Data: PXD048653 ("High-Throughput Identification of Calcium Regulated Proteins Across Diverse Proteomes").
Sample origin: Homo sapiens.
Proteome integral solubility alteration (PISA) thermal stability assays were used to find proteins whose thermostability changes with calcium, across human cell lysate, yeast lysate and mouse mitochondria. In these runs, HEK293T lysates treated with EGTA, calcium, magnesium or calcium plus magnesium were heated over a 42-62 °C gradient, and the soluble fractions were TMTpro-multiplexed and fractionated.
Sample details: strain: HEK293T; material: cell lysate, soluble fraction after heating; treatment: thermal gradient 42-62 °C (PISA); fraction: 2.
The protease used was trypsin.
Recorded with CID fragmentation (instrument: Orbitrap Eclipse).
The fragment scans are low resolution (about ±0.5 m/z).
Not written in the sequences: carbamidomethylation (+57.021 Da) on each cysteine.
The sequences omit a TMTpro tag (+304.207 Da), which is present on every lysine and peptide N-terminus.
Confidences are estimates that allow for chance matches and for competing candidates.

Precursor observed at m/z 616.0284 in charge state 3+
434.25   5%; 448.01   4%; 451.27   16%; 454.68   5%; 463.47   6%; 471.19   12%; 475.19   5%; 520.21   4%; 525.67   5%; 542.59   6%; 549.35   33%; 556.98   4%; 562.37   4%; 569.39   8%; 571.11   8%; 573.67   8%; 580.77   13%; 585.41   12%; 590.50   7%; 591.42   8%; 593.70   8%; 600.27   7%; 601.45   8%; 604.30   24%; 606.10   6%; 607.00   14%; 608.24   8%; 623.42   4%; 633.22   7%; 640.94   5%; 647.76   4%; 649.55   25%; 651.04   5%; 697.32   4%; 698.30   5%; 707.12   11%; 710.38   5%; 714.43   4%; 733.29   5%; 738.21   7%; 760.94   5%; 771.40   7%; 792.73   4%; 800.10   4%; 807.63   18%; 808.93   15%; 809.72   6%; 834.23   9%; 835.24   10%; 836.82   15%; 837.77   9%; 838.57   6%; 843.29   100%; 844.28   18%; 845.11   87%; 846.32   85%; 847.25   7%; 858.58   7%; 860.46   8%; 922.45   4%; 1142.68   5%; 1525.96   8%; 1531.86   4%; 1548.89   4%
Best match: EDGVKEEK - 0.90
Modified residues: only the fixed ones
Precursor error: -1.7 ppm
Matched intensity: 12%
Bond coverage: 4 of 7
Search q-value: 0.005
Protein match: Zinc finger CCCH domain-containing protein 18 (ZC3H18, Q86VM9)
Precursor neutral mass: 1845.063 Da
Stretches of unproven order: G3-K5
Marked peaks: y1 451.27, b2 549.35, b5 2+ 569.39, y6 2+ 649.55, y7 2+ 707.12